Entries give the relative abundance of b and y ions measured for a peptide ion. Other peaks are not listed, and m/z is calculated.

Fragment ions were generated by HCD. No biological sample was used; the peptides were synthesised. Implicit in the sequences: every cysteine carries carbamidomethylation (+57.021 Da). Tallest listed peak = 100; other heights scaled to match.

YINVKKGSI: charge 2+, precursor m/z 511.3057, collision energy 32
132.102;5 <y1>
219.134;4 <y2>
276.155;1 <y3>
277.155;31 <b2>
316.211;1 <y6^2>
373.232;38 <y7^2>
373.732;11 <b6^2>
391.198;21 <b3>
404.250;42 <y4>
429.774;38 <y8^2>
445.758;3 <b8^2>
490.266;3 <b4>
532.345;48 <y5>
618.361;1 <b5>
631.414;25 <y6>
745.457;100 <y7>
746.456;35 <b6>
803.477;2 <b7>
858.541;10 <y8>
890.509;2 <b8>

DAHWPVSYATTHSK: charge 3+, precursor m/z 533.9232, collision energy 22
147.113;3 <y1>
234.145;10 <y2>
287.153;22 <y5^2>
304.135;14 <b5^2>
322.672;22 <y6^2>
324.130;22 <b3>
353.669;6 <b6^2>
371.204;6 <y3>
397.185;24 <b7^2>
404.203;45 <y7^2>
447.719;50 <y8^2>
472.251;59 <y4>
478.717;23 <b8^2>
510.210;31 <b4>
514.235;14 <b9^2>
545.780;14 <y10^2>
573.299;100 <y5>
607.262;29 <b5>
638.820;26 <y11^2>
644.336;98 <y6>
683.812;5 <b12^2>
706.331;39 <b6>
707.349;20 <y12^2>
793.363;51 <b7>
807.400;46 <y7>
894.432;68 <y8>
956.426;18 <b8>
1027.463;11 <b9>

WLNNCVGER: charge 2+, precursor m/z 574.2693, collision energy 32
175.119;8 <y1>
300.171;11 <b2>
304.162;2 <y2>
310.645;1 <y5^2>
361.183;17 <y3>
367.666;1 <y6^2>
414.214;3 <b3>
424.688;1 <y7^2>
460.251;9 <y4>
481.230;1 <y8^2>
528.257;1 <b4>
620.282;12 <y5>
688.287;1 <b5>
734.325;22 <y6>
787.356;1 <b6>
848.368;100 <y7>
961.452;34 <y8>
973.420;1 <b8>

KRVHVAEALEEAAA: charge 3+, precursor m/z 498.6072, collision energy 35
161.092;43 <y2>
232.129;2 <y3>
261.169;1 <b4^2>
285.203;1 <b2>
310.703;1 <b5^2>
346.222;3 <b6^2>
384.272;1 <b3>
410.743;11 <b7^2>
446.262;65 <b8^2>
502.804;60 <b9^2>
521.331;4 <b4>
567.325;97 <b10^2>
620.399;7 <b5>
631.846;100 <b11^2>
667.365;39 <b12^2>
691.436;5 <b6>
702.883;3 <b13^2>
820.479;7 <b7>
891.516;9 <b8>
1004.600;6 <b9>
1133.643;2 <b10>

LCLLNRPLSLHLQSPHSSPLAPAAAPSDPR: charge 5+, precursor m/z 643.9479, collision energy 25
175.119;1 <y1>
272.172;81 <y2>
274.122;2 <b2>
286.145;30 <y5^2>
321.664;5 <y6^2>
387.199;1 <y3>
387.206;1 <b3>
441.227;7 <y9^2>
474.231;3 <y4>
476.746;1 <y10^2>
553.281;1 <y17^3>
571.283;71 <y5>
627.349;2 <b16^3>
642.321;9 <y6>
656.360;1 <b17^3>
659.377;2 <b11^2>
685.370;7 <b18^3>
713.358;8 <y7>
715.919;2 <b12^2>
717.721;1 <b19^3>
755.416;25 <b20^3>
770.434;5 <b6>
779.095;100 <b21^3>
784.395;3 <y8>
811.446;6 <b22^3>
823.464;1 <b14^2>
835.125;49 <b23^3>
858.804;20 <b24^3>
881.448;2 <y9>
882.483;4 <b25^3>
940.520;1 <b16^2>
984.036;1 <b17^2>
1027.552;5 <b18^2>
1132.620;3 <b20^2>
1168.139;14 <b21^2>
1180.687;1 <b10>
1252.184;1 <b23^2>